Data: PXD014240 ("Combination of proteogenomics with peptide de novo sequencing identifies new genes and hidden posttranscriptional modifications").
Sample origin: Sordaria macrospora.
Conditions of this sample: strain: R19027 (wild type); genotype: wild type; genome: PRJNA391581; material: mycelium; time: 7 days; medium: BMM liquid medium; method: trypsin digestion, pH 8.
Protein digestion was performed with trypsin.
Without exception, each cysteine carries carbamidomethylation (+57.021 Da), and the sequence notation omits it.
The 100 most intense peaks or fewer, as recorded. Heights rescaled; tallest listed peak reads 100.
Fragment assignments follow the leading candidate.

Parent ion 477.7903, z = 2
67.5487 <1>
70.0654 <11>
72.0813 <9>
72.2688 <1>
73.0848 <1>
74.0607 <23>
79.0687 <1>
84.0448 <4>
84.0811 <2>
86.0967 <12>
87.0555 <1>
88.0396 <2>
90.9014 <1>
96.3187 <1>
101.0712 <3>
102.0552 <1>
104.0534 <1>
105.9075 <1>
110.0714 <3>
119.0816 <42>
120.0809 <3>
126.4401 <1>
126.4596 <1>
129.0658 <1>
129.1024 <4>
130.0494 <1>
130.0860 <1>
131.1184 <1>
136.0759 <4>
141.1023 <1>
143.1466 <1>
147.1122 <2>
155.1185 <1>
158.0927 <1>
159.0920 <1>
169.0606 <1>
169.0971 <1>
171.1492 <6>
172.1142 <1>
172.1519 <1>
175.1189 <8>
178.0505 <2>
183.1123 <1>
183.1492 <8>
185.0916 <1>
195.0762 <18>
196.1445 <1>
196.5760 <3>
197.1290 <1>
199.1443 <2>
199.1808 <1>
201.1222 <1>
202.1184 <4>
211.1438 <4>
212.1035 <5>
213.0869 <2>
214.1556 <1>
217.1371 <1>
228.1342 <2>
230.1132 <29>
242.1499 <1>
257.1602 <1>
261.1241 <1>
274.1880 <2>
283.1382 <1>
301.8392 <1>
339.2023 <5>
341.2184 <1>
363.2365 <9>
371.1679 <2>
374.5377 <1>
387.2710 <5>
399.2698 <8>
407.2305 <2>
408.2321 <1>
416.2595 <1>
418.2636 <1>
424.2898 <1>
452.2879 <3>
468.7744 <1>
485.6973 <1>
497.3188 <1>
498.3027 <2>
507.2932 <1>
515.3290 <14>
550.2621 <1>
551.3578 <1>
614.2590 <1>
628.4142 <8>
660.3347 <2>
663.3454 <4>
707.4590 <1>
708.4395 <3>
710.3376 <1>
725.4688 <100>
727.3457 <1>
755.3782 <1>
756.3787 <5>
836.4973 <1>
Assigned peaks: 175.1189 y1, 274.1880 y2, 387.2710 y3, 515.3290 y4, 628.4142 y5, 725.4688 y6, 363.2365 y6 2+, 230.1132 b2, 158.0927 y1-NH3, 257.1602 y2-NH3, 497.3188 y4-H2O, 498.3027 y4-NH3, 708.4395 y6-NH3, 836.4973 y7-NH3, 212.1035 b2-H2O, 213.0869 b2-NH3, 74.0607 a1, 202.1184 a2, 183.1492 PL-CO internal, 211.1438 PL internal, 214.1556 LQ-CO internal, 242.1499 LQ internal, 339.2023 QPL internal, 341.2184 QLV internal, 452.2879 PLQL internal, 551.3578 PLQLV internal, 70.0654 immonium P, 72.0813 immonium V, 84.0448 immonium Q-NH3, 86.0967 immonium L/I, 101.0712 immonium Q, 73.0848 immonium V 13C
ID: TQPLQLVR
Probability correct: 0.99
Also possible: none close
PTMs: none | Mass error: +0.2 ppm | Explained intensity: 66% | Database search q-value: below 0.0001 | Organism: Sordaria macrospora | Precursor neutral mass: 953.566 Da | Stretches of unproven order: T1-Q2